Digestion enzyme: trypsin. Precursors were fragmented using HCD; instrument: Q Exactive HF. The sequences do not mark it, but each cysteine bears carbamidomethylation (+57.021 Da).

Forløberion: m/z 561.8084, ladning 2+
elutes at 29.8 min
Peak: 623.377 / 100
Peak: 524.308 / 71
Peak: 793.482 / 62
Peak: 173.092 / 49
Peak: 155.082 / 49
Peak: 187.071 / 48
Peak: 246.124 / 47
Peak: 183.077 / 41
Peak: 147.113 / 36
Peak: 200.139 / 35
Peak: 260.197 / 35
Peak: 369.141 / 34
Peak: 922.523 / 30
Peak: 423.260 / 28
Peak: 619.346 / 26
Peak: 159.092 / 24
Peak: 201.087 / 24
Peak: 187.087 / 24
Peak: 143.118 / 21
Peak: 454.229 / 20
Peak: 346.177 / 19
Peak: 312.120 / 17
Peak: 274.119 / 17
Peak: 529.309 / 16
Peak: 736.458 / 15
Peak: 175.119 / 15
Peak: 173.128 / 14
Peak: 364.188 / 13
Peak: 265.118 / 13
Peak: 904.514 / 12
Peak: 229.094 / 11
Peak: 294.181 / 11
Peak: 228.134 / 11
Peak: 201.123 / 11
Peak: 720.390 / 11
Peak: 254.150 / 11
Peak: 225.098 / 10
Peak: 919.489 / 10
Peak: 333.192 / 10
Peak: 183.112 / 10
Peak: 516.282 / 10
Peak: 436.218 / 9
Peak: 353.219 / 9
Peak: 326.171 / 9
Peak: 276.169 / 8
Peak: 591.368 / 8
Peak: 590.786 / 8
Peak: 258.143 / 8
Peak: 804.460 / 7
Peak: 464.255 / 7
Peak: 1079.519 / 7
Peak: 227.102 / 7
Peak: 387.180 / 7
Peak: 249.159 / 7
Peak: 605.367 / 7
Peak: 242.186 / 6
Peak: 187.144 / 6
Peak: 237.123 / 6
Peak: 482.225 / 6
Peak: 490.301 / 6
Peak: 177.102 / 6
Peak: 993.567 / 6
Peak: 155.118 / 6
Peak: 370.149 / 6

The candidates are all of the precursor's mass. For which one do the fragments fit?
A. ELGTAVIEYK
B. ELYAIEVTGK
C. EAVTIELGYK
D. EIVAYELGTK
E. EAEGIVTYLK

EAEGIVTYLK, option E.

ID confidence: very strong
Matched peaks: 623.377 y5, 524.308 y4, 793.482 y7, 173.092 a2, 187.071 int. EG, 183.077 b2-18, 147.113 y1, 260.197 y2, 369.141 b4-18, 922.523 y8, 423.260 y3, 201.087 b2, 346.177 int. VTY-18, 312.120 b3-18, 736.458 y6, 173.128 int. VT-28, 364.188 int. VTY, 265.118 int. TY, 904.514 y8-18, 201.123 int. VT, 183.112 int. VT-18, 605.367 y5-18, 242.186 y2-18, 237.123 int. TY-28, 482.225 b5-18, 993.567 y9
Likely co-fragmented peptide: SWNITCDGKPEVFK/3 at m/z 560.94, with 274.119 b2, 294.181 y2, 619.346 y5, 804.460 y7, 919.489 y8, 1079.519 y9